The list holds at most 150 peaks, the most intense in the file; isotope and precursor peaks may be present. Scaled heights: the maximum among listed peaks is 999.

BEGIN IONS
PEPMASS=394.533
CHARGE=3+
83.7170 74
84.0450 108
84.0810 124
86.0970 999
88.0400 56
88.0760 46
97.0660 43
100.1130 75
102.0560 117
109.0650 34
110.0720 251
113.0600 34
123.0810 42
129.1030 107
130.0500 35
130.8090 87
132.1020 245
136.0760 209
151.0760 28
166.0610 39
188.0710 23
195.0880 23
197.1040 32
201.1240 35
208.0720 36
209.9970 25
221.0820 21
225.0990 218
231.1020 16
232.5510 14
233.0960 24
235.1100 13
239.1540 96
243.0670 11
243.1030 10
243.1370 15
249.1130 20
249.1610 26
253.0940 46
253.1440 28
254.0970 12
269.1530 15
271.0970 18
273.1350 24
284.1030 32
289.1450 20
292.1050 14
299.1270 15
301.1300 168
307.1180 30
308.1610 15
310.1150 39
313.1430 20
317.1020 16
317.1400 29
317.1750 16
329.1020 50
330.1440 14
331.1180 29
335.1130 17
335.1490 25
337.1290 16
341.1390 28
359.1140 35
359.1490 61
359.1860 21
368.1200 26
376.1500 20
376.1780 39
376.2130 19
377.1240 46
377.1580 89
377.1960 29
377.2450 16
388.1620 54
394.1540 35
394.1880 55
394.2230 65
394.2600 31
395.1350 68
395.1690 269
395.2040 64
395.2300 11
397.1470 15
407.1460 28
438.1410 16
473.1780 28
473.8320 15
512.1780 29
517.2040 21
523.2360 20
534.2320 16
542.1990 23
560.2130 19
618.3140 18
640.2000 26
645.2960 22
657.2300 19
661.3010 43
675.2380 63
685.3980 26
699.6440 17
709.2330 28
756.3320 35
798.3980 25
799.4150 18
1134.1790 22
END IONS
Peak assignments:
y1 132.1020
b2 225.0990
b3 388.1620
b4 517.2040
b5 645.2960
b6-H2O 756.3320
a2 197.1040
internal HY-CO 273.1350
internal HY 301.1300
Imm-E-H2O 84.0450
Imm-K-NH3 84.0810
Imm-L/I 86.0970
Imm-E 102.0560
Imm-H 110.0720
Imm-Y 136.0760
Top candidate: SHYEKEYIL
Est. probability: 99%
Modifications: none | Elemental formula: C55H80N12O17 | Theoretical neutral mass: 1180.5764 Da | Bonds covered: 5 of 8 | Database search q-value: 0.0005 | Source protein: Sialin (SLC17A5, Q9NRA2) | Observed mass: 1180.577 Da | Order taken from the database: S1-H2, E6-I8

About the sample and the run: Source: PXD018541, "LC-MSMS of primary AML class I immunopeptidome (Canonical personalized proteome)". The biological material was derived from Homo sapiens. Conditions of this sample: material: leukemic blasts; clinical group: acute myeloid leukemia; extract: MHC class I peptides. The peptides were not produced by a protease digestion step. Run on Q Exactive HF.